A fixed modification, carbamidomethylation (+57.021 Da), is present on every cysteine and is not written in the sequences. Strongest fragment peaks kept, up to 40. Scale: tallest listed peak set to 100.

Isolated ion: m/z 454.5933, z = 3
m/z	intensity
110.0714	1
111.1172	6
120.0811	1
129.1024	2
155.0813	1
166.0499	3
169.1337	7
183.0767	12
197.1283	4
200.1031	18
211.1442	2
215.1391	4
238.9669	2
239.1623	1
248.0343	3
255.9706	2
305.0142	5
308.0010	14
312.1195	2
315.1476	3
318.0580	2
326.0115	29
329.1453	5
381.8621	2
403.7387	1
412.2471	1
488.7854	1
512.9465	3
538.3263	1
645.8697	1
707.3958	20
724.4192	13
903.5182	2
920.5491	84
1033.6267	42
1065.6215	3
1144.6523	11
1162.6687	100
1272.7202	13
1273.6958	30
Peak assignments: 724.4192: y7, 412.2471: y8++ +V, 920.5491: y9 +P, 1033.6267: y10 +L, 1162.6687: y11 +E, 645.8697: y12++ +Q, 200.1031: b2 +AQ, 329.1453: b3 +E, 707.3958: y7-NH3, 403.7387: y8-NH3++, 903.5182: y9-NH3, 1144.6523: y11-H2O, 1272.7202: y12-H2O, 1273.6958: y12-NH3, 183.0767: b2-NH3, 312.1195: b3-NH3, 155.0813: internal PG, 169.1337: internal PV-CO, 197.1283: internal PV, 211.1442: internal LP, 538.3263: internal PGRAR
Call: AQELPVPGRARAP [firm]
Modified residues: none; Calculated monoisotopic mass: 1360.7575 Da; Error: +0.4 ppm; Intensity explained: 81%; Backbone bonds with an ion: 6 of 12; Taxon: Mus musculus; Order not fixed by the main ion series: P7-P13

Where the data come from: Species listed for the study: Homo sapiens and Mus musculus. These peptides were analyzed without prior protease digestion. These spectra were measured on Q Exactive.